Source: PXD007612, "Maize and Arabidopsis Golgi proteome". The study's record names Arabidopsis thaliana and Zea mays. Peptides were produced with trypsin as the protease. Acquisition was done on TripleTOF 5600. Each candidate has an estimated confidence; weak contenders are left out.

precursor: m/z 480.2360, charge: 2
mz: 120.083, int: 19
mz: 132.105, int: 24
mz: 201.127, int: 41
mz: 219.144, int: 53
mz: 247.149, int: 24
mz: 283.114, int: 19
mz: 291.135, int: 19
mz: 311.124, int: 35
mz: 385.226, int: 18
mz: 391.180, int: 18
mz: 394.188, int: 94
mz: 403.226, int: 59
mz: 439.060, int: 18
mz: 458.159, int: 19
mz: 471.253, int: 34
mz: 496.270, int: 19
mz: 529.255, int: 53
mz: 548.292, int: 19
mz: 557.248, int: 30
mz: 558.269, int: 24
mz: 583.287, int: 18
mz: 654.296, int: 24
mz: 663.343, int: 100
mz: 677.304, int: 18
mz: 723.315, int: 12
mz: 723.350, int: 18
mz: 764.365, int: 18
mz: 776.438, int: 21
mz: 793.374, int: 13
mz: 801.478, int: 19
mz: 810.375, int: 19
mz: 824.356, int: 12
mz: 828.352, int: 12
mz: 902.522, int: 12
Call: VFM(ox)YPSSI [0.90]
Chemical formula: C45H66N8O13S; Calculated mass: 958.4470 Da; Mass error: +10.9 ppm; Intensity explained: 54%; Observed mass: 958.457 Da; Stretches of unproven order: V1-F2
Marked peaks:
120.08 → imm. F
132.11 → y1
201.13 → y2-H2O
219.14 → a2
247.15 → b2
385.23 → y4-H2O
394.19 → b3
403.23 → y4
529.26 → a4
548.29 → y5-H2O
557.25 → b4
654.30 → b5
723.32 → b6-H2O
764.37 → b7-CH4SO
810.38 → b7-H2O
828.35 → b7